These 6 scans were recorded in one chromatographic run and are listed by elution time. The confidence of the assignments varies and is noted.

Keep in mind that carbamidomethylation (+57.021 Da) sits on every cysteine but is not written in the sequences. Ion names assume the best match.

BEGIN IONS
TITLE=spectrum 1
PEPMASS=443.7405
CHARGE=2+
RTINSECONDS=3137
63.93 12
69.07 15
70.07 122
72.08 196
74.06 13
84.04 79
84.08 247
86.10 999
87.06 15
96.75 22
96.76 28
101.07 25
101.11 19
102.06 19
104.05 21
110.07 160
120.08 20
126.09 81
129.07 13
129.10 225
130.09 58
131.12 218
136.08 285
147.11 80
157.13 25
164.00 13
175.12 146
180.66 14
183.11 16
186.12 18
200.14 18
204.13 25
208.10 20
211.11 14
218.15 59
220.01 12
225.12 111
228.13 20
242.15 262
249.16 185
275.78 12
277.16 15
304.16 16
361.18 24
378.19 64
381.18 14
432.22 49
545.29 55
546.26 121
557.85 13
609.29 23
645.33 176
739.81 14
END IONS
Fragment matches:
175.12 → y1 +R
361.18 → y3 +AD
432.22 → y4 +A
546.26 → y5 +N
645.33 → y6 +V
242.15 → b2 +LQ
378.19 → y7-H2O++
225.12 → b2-NH3
200.14 → int QV-CO
228.13 → int QV
72.08 → imm. V
84.04 → imm. Q-NH3
86.10 → imm. L/I
87.06 → imm. N
101.07 → imm. Q
Putative peptide: LQVNAADR 0.85
Precursor error: -0.4 ppm | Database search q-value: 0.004 | Stretches of unproven order: L1-Q2, A6-D7

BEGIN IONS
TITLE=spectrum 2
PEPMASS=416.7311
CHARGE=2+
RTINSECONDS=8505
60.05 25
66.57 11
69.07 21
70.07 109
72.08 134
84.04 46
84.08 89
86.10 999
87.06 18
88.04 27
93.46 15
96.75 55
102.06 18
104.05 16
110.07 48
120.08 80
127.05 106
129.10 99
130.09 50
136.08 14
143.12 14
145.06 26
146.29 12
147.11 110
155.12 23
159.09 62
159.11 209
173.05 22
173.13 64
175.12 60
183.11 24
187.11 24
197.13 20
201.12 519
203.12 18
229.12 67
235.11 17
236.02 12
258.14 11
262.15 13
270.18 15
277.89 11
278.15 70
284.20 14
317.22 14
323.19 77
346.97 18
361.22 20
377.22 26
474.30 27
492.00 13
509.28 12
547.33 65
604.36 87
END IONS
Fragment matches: -
Putative peptide: no reliable match

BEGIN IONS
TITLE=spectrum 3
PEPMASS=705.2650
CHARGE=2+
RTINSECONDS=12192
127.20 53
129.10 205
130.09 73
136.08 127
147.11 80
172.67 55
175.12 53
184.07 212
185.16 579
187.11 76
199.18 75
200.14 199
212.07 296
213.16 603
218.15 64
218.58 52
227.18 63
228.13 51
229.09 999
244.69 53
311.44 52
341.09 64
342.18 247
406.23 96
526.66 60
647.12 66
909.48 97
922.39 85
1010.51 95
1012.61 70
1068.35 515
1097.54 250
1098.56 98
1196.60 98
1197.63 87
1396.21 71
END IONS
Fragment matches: -
Putative peptide: not identified

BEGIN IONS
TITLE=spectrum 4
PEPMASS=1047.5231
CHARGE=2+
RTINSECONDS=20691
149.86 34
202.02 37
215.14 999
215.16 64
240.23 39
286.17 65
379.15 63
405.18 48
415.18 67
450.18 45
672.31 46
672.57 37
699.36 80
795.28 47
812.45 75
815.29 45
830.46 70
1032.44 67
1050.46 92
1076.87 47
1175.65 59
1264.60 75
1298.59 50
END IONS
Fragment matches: -
Putative peptide: no peptide assigned

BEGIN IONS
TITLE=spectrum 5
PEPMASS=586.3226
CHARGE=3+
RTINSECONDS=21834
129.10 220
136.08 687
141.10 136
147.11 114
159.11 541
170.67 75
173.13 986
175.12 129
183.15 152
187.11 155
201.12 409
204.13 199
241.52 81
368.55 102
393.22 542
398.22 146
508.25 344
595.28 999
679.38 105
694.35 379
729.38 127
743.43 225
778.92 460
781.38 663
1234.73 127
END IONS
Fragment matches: -
Putative peptide: none found

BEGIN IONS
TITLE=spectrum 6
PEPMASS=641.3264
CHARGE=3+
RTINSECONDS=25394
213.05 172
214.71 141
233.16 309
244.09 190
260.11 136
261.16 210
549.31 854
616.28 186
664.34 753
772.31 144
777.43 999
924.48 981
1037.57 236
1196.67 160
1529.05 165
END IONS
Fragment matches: -
Putative peptide: no confident match

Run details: Taxon: Trichoplax sp. H2. Enzymatic digestion was performed using trypsin. Measured on Q Exactive (HCD).